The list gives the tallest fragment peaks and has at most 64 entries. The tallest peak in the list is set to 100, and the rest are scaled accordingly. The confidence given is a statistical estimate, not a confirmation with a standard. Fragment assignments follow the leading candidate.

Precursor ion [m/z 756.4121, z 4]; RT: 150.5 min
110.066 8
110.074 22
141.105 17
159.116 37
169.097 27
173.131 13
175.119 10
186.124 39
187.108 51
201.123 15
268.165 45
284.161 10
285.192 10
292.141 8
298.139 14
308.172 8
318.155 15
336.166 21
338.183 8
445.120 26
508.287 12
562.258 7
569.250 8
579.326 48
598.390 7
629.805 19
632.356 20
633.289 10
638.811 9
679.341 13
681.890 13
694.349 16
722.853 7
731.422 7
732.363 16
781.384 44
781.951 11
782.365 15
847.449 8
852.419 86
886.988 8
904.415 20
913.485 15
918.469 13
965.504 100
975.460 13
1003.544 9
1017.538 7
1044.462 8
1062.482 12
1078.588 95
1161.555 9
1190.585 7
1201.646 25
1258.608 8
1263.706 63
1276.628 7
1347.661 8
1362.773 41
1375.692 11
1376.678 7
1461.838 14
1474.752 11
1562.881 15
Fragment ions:
  110.074 immonium H
  159.116 a2
  169.097 b2-H2O
  175.119 y1
  187.108 b2
  201.123 int(SL)
  268.165 b3-H2O
  284.161 int(SVP)
  285.192 int(VK(cam))
  298.139 int(PEA)
  318.155 int(PTH-H2O)
  336.166 int(PTH)
  338.183 y2
  508.287 y4
  562.258 int(PTHPE)
  579.326 y5
  632.356 y11++
  681.890 y12++
  694.349 y6
  731.422 y13++
  781.384 y7
  781.951 y14++
  852.419 y8
  918.469 b9
  965.504 y9
  1003.544 y19++
  1017.538 b10
  1078.588 y10
  1201.646 y23++
  1263.706 y11
  1347.661 b14
  1362.773 y12
  1461.838 y13
  1562.881 y14
Shortlist:
* VSVPTHPEAVGDASLTVVK(cam)LLASDAGLYR: 90%
Chemical formula: C134H220N36O43
Calculated monoisotopic mass: 3021.6135 Da
Explained intensity: 72%
Cleavages seen: 18 of 28
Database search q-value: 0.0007
Protein: Versican core protein (VCAN, P13611)
Protein positions: 101-129
Taxon: Homo sapiens
Observed mass: 3021.619 Da
Order taken from the database: V1-S2, V3-H6, P7-A9, G11-S14, G26-L27

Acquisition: The biological material was derived from Homo sapiens. Sample details: material: umbilical artery; treatment: native (not decellularized). For digestion, trypsin was used. Spectra were recorded on LTQ using HCD fragmentation.